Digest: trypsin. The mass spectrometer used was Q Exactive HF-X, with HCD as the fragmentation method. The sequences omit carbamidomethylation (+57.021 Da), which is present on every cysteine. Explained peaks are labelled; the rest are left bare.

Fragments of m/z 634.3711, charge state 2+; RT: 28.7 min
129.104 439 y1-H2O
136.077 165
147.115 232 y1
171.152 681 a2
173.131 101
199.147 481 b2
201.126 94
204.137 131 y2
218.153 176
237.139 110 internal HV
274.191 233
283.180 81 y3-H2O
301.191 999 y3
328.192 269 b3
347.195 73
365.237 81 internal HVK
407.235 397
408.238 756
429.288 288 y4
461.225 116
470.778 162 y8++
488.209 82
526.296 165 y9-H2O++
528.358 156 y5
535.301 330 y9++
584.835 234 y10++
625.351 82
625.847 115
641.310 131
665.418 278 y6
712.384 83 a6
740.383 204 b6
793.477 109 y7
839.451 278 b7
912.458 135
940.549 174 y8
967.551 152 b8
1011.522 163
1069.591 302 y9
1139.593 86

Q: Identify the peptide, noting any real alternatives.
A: VVEFQHVKPGK
Assignment confidence: 99%

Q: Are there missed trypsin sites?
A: No missed cleavages.

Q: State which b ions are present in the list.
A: b2, b3, b6, b7 and b8.